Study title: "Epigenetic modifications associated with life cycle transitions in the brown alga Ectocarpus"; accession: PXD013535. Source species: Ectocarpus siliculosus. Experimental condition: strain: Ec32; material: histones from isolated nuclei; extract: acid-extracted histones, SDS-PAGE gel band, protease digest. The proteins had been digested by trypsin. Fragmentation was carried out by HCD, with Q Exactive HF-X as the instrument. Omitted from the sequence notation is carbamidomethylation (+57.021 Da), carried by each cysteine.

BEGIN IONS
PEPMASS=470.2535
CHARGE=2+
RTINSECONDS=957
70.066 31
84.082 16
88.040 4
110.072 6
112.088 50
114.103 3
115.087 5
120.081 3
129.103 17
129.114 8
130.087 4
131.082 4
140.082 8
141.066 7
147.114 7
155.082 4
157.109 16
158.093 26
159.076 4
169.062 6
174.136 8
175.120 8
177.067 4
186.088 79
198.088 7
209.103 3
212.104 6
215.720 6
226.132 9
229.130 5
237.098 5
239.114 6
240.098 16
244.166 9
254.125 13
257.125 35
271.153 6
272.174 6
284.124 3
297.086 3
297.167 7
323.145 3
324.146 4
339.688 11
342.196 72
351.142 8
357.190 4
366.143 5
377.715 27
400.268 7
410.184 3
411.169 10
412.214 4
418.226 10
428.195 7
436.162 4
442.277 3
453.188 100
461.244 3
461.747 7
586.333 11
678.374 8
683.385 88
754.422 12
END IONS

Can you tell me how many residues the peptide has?
The peptide is 9 residues long.

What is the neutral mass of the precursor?
M = (m/z − 1.00728) × 2 = 938.492 Da.

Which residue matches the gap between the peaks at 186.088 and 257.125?
Spacing 71.037 -> alanine (A), residue mass 71.037.

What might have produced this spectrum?
NAAPGEKPR, almost certain, 99%

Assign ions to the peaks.
ion	m/z
y1	175.120
y2	272.174
y3	400.268
y5	586.333
y6	683.385
y6++	342.196
y7	754.422
y7++	377.715
b2	186.088
b3	257.125
y1-H2O	157.109
b2-NH3	169.062
b3-H2O	239.114
b3-NH3	240.098
a2	158.093
a3	229.130
prec-NH3++	461.747
internal PG	155.082
internal PGE	284.124
imm. P	70.066
imm. K-NH3	84.082
imm. R-NH3	112.088
imm. R	129.114

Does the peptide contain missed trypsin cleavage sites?
The peptide contains none.